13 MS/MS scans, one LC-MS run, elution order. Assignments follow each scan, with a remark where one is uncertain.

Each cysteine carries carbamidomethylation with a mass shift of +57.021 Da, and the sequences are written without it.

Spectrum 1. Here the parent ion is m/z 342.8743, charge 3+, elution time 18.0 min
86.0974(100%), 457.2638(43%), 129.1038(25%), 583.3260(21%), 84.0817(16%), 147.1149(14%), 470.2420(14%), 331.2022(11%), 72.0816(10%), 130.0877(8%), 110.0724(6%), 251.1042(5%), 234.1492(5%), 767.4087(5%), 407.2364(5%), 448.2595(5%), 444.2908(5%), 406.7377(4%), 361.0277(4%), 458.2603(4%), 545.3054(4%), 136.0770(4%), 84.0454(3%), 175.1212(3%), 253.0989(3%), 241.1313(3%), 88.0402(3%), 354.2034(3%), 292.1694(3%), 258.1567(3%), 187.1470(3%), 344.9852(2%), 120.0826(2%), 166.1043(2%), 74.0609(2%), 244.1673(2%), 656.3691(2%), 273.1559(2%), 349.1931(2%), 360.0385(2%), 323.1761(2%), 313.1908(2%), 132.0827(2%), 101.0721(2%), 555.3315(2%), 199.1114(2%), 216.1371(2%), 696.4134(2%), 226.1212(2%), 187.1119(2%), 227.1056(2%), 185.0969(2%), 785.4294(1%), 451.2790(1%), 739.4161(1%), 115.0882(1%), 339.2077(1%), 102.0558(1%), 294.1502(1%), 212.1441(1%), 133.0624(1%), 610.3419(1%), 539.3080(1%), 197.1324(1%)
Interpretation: ITRPDLPSK
Confidence in the match: near certain, 99%
Ions assigned: 74.0609 = y1²⁺ | 84.0817 = Imm-K-NH3 | 86.0974 = Imm-L/I | 88.0402 = Imm-D | 129.1038 = y1-H2O | 130.0877 = y1-NH3 | 147.1149 = y1 | 166.1043 = y3²⁺ | 187.1470 = a2 | 197.1324 = b2-H2O | 216.1371 = y2-H2O | 234.1492 = y2 | 258.1567 = internal-TR | 292.1694 = b5²⁺ | 313.1908 = y3-H2O | 331.2022 = y3 | 406.7377 = y7²⁺ | 444.2908 = y4 | 448.2595 = y8-H2O²⁺ | 457.2638 = y8²⁺ | 470.2420 = internal-TRPD | 555.3315 = a5 | 583.3260 = b5 | 656.3691 = y6 | 696.4134 = b6

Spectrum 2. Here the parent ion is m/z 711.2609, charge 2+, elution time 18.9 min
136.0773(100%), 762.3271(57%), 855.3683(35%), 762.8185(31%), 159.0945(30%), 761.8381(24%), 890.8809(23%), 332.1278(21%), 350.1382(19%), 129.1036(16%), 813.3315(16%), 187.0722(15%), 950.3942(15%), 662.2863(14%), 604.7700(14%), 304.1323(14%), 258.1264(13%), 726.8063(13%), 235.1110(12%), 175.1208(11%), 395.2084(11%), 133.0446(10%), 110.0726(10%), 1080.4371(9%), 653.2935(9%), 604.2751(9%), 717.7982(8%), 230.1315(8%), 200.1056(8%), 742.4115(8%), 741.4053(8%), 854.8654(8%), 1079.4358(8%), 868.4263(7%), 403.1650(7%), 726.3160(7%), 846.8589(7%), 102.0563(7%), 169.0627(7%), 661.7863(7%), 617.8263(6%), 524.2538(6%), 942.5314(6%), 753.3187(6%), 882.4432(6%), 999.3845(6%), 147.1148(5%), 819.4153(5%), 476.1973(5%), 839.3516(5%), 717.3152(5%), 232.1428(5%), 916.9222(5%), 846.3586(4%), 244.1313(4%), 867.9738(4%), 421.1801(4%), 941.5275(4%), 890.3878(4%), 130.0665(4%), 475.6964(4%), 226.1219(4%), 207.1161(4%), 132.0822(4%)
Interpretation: DFCCEGCGSAMK
Confidence in the match: toss-up, 60%
Ions assigned: 102.0563 = Imm-E | 129.1036 = y1-H2O | 133.0446 = Imm-C(cam) | 147.1148 = y1 | 235.1110 = a2 | 839.3516 = y8 | 999.3845 = y9

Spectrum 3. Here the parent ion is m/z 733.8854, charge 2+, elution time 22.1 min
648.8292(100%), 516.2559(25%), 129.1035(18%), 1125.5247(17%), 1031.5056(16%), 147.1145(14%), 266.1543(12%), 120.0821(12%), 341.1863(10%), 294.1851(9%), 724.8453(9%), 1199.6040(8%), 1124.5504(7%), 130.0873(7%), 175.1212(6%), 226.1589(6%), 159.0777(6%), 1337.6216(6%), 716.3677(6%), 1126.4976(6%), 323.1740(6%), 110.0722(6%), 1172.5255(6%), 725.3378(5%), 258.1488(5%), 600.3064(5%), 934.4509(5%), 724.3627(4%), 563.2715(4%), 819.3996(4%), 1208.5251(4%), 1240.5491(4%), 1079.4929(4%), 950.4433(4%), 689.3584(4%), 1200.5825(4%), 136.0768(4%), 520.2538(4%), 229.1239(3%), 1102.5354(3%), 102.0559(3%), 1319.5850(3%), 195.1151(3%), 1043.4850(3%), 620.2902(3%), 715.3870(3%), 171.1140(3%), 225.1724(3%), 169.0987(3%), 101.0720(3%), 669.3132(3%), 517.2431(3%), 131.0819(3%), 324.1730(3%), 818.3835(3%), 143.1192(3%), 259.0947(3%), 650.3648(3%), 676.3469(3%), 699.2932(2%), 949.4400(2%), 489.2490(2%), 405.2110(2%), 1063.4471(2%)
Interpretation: VAPPAPPSSSQLCR
Confidence in the match: very likely, 90%
Ions assigned: 101.0720 = Imm-Q | 143.1192 = a2 | 171.1140 = b2 | 175.1212 = y1 | 266.1543 = internal-APP | 516.2559 = y9²⁺ | 600.3064 = y11²⁺ | 648.8292 = y12²⁺ | 934.4509 = y8 | 1031.5056 = y9 | 1102.5354 = y10 | 1199.6040 = y11

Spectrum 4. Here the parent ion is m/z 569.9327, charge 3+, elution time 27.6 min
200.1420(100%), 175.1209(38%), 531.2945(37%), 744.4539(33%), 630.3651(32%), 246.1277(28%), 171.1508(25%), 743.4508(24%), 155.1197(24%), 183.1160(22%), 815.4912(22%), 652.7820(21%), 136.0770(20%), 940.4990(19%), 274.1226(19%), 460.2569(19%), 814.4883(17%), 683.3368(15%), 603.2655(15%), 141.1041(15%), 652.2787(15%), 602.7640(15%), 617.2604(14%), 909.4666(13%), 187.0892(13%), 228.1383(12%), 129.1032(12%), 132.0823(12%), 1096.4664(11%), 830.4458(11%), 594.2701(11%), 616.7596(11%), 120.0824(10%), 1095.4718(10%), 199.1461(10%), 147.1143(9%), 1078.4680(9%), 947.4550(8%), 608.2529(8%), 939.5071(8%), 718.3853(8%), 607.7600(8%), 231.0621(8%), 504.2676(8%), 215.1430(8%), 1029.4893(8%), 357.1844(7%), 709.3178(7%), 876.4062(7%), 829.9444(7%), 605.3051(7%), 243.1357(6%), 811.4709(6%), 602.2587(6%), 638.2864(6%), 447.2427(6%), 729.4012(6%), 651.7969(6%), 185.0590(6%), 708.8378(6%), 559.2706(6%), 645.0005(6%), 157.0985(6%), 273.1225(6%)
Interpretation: SWLENMAYEHHYK
Confidence in the match: likely, 75%
Ions assigned: 129.1032 = y1-H2O | 136.0770 = Imm-Y | 147.1143 = y1 | 246.1277 = a2 | 274.1226 = b2 | 447.2427 = y3 | 652.2787 = y10-H2O²⁺ | 652.7820 = y10-NH3²⁺ | 708.8378 = y11-H2O²⁺ | 709.3178 = y11-NH3²⁺ | 876.4062 = y6 | 947.4550 = y7 | 1078.4680 = y8

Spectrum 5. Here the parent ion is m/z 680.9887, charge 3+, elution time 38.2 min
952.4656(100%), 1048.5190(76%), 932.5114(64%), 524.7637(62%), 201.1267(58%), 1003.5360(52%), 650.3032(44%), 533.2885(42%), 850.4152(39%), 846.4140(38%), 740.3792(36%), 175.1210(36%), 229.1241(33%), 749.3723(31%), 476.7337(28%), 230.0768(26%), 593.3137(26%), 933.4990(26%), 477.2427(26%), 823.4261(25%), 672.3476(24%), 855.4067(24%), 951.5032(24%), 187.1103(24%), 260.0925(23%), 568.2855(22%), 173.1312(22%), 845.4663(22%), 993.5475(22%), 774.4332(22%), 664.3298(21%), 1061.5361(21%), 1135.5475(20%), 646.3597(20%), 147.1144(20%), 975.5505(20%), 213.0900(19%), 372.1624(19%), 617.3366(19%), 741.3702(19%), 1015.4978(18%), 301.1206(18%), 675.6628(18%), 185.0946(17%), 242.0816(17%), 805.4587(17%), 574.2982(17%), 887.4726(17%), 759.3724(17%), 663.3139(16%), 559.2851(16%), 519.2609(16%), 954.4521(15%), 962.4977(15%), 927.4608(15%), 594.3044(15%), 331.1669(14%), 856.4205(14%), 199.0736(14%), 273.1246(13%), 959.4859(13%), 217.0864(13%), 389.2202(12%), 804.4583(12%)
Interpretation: GGDAATTVNNSTPDFGFGGQK
Confidence in the match: very likely, 90%
Ions assigned: 147.1144 = y1 | 230.0768 = b3 | 273.1246 = a4 | 301.1206 = b4 | 372.1624 = b5 | 389.2202 = y4 | 476.7337 = y9²⁺ | 519.2609 = y5-NH3 | 593.3137 = y6 | 740.3792 = y7 | 855.4067 = y8 | 952.4656 = y9

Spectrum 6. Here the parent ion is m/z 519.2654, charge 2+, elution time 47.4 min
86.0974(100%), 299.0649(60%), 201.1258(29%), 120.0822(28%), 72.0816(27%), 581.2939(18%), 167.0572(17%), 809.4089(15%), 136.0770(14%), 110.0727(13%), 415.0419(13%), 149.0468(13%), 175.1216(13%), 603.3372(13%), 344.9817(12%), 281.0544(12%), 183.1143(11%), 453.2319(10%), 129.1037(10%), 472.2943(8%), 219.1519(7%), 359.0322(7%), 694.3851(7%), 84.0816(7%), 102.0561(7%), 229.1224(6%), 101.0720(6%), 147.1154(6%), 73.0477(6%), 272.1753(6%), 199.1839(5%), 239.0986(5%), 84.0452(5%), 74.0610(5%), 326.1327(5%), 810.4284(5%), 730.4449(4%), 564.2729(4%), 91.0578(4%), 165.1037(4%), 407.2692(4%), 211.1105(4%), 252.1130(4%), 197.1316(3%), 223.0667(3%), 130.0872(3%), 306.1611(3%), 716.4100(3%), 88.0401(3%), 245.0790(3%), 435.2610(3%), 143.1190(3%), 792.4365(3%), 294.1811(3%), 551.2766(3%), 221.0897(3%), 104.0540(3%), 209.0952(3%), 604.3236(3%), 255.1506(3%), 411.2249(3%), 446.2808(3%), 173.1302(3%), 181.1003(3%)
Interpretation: EVDIQFMR
Confidence in the match: likely, 80%
Ions assigned: 72.0816 = Imm-V | 84.0452 = Imm-E-H2O | 86.0974 = Imm-L/I | 88.0401 = Imm-D | 101.0720 = Imm-Q | 102.0561 = a1 | 104.0540 = Imm-M | 120.0822 = Imm-F | 175.1216 = y1 | 201.1258 = a2 | 211.1105 = b2-H2O | 229.1224 = b2 | 306.1611 = y2 | 326.1327 = b3-H2O | 453.2319 = y3 | 564.2729 = y4-NH3 | 581.2939 = y4 | 694.3851 = y5 | 809.4089 = y6

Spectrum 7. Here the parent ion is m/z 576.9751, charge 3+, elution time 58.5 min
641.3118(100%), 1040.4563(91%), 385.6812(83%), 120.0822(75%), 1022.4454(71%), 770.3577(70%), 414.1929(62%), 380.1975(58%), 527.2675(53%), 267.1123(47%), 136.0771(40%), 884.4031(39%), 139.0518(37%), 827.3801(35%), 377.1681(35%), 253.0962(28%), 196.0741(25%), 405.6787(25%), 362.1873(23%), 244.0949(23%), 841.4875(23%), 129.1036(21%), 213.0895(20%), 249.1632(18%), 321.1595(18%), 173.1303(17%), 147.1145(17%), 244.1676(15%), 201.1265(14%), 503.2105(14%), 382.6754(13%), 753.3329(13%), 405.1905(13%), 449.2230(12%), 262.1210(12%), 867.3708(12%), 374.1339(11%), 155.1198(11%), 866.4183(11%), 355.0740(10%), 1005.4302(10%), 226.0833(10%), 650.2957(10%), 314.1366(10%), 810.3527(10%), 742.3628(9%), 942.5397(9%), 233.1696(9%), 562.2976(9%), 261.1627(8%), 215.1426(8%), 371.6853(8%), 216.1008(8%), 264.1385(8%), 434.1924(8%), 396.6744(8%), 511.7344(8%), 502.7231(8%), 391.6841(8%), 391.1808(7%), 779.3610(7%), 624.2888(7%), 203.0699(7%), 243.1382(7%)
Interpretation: no peptide assigned

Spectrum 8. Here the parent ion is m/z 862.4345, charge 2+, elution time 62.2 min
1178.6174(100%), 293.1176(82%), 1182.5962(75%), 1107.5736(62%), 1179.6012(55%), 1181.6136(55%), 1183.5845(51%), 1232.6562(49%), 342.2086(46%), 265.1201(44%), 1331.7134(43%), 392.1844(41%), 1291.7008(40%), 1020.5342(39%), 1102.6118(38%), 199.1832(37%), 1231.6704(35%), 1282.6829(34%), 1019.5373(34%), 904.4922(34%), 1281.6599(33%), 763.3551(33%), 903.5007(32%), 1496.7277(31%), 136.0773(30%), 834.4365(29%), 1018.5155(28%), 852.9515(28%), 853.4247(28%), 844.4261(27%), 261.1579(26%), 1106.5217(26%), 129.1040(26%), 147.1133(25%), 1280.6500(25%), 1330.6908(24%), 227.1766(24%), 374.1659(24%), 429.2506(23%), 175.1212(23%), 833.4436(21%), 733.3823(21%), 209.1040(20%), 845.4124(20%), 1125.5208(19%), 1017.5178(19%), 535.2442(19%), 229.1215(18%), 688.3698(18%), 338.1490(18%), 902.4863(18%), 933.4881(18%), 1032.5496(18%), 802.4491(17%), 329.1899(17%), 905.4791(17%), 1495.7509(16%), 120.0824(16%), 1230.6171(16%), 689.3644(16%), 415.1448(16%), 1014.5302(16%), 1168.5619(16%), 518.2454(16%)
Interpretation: GCGSAIASSSLATEWVK
Confidence in the match: very likely, 90%
Ions assigned: 129.1040 = y1-H2O | 147.1133 = y1 | 415.1448 = b5-H2O | 733.3823 = y6 | 853.4247 = prec-H2O²⁺ | 933.4881 = y8 | 1020.5342 = y9 | 1107.5736 = y10 | 1178.6174 = y11 | 1291.7008 = y12

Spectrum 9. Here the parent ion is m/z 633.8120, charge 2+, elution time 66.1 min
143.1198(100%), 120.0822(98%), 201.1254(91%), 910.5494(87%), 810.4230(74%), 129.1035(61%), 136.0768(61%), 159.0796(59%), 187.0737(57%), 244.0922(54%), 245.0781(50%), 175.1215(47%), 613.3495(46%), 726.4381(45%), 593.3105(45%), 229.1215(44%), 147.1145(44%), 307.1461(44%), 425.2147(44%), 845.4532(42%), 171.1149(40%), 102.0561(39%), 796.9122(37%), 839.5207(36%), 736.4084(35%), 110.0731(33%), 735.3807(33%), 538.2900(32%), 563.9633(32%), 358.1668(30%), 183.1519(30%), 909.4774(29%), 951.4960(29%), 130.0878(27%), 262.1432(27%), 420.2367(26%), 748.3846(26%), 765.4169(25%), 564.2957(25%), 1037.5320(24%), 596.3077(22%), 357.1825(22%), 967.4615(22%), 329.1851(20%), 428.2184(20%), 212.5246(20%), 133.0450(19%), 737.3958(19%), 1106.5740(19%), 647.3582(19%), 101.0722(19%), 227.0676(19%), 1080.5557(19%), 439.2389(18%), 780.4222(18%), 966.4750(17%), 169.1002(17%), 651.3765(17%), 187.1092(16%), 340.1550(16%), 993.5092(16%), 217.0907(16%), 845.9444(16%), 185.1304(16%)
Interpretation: DAEWNILYDK
Confidence in the match: near certain, 99%
Ions assigned: 102.0561 = Imm-E | 129.1035 = y1-H2O | 130.0878 = y1-NH3 | 136.0768 = Imm-Y | 147.1145 = y1 | 159.0796 = a2 | 187.0737 = b2 | 262.1432 = y2 | 425.2147 = y3 | 538.2900 = y4 | 651.3765 = y5 | 748.3846 = y6-NH3 | 765.4169 = y6 | 951.4960 = y7 | 1080.5557 = y8

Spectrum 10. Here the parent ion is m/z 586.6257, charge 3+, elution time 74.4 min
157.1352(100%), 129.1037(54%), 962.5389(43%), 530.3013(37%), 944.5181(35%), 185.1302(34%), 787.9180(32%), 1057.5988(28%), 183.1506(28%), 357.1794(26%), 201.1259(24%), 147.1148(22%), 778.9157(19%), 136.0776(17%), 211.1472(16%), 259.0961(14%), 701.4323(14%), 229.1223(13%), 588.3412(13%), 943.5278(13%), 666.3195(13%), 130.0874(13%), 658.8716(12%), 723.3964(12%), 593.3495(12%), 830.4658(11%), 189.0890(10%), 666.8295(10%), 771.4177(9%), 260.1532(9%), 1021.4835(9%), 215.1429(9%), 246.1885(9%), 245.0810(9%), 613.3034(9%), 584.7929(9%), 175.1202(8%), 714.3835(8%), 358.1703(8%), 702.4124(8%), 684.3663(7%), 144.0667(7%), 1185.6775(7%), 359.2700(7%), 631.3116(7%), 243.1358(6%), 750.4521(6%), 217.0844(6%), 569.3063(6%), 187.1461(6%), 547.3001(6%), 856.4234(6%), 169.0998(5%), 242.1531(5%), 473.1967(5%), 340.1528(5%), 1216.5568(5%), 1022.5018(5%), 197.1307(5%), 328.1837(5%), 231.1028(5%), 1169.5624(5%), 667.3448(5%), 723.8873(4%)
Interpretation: DTPLYFSYSHLVCR
Confidence in the match: likely, 80%
Ions assigned: 136.0776 = Imm-Y | 175.1202 = y1 | 189.0890 = a2 | 217.0844 = b2 | 547.3001 = y4 | 584.7929 = y9²⁺ | 666.3195 = y10²⁺ | 667.3448 = y5-NH3 | 684.3663 = y5 | 1021.4835 = y8

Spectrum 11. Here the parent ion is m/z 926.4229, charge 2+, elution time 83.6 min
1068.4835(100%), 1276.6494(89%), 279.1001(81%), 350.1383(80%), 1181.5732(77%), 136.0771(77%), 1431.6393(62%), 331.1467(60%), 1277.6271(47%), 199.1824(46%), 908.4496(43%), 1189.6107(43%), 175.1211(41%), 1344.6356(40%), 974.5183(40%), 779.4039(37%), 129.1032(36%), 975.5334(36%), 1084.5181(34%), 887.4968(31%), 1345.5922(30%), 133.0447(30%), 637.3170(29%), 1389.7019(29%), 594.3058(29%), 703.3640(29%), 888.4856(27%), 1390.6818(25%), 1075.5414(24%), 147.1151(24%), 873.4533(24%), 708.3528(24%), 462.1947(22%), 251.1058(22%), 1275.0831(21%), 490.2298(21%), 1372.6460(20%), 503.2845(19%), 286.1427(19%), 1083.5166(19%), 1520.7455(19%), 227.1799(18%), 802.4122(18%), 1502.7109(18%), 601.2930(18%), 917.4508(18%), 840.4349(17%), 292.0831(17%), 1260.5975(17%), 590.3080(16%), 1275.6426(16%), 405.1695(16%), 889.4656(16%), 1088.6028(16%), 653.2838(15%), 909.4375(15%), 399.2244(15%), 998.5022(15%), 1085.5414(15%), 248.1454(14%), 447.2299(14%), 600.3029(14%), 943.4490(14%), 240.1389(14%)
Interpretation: YDAASYICEAAFDEVK
Confidence in the match: near certain, 99%
Ions assigned: 129.1032 = y1-H2O | 133.0447 = Imm-C(cam) | 136.0771 = Imm-Y | 147.1151 = y1 | 251.1058 = a2 | 279.1001 = b2 | 350.1383 = b3 | 637.3170 = y5 | 708.3528 = y6 | 779.4039 = y7 | 908.4496 = y8 | 1068.4835 = y9 | 1181.5732 = y10 | 1344.6356 = y11 | 1431.6393 = y12 | 1502.7109 = y13

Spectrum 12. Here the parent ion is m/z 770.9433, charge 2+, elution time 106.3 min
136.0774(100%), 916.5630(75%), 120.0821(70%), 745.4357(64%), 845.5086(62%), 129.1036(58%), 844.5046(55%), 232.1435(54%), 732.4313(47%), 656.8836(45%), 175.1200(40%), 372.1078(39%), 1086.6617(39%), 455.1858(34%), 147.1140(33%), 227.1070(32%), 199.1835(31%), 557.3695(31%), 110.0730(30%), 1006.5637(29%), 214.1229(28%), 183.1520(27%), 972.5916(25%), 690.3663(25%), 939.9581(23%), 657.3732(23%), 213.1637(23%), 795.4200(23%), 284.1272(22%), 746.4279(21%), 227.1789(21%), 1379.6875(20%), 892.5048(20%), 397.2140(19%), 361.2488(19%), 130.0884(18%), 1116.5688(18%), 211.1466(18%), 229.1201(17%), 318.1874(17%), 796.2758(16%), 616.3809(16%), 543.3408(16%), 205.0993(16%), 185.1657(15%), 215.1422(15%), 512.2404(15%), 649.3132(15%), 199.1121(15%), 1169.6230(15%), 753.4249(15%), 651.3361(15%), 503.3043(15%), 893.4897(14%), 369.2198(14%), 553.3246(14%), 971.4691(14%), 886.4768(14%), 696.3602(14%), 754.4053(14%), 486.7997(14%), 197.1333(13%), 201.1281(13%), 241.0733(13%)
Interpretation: LDPEGLALGAVIASSK
Confidence in the match: very likely, 90%
Ions assigned: 129.1036 = y1-H2O | 130.0884 = y1-NH3 | 147.1140 = y1 | 201.1281 = a2 | 229.1201 = b2 | 284.1272 = internal-PEG | 397.2140 = internal-PEGL | 512.2404 = b5 | 656.8836 = y14²⁺ | 696.3602 = b7 | 732.4313 = y8 | 845.5086 = y9 | 1086.6617 = y12

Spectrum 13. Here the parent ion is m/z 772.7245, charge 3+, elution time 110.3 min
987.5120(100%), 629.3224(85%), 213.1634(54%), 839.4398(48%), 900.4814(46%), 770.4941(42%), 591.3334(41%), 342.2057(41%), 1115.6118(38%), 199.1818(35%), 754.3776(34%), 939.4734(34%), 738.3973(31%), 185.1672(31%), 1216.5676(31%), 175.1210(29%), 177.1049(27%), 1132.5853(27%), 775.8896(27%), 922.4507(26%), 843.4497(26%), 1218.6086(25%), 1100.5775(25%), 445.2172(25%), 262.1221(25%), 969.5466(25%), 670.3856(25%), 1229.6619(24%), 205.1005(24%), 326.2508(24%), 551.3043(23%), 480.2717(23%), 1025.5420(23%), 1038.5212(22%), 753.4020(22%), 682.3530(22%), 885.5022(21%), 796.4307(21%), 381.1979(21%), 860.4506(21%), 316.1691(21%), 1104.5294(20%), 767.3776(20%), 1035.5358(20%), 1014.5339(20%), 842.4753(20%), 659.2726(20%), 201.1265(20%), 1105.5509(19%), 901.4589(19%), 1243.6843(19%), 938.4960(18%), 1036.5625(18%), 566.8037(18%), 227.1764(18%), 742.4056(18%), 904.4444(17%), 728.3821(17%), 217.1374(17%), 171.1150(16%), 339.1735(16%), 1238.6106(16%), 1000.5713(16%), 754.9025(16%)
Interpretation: CPAGCLLPFAEISGTIPHGYR
Confidence in the match: very likely, 90%
Ions assigned: 175.1210 = y1 | 316.1691 = internal-PFA | 629.3224 = y5 | 659.2726 = b6 | 742.4056 = y6 | 843.4497 = y7 | 900.4814 = y8 | 987.5120 = y9 | 1216.5676 = b11 | 1229.6619 = y11

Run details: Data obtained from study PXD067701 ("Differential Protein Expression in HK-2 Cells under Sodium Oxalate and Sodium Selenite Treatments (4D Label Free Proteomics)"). Sample source (organism): Homo sapiens. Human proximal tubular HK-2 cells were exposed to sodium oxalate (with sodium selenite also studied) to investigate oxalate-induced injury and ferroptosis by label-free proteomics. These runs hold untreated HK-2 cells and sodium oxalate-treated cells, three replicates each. Experimental condition: strain: HK-2; material: cells. The protease here was trypsin. Acquired on Q Exactive with HCD.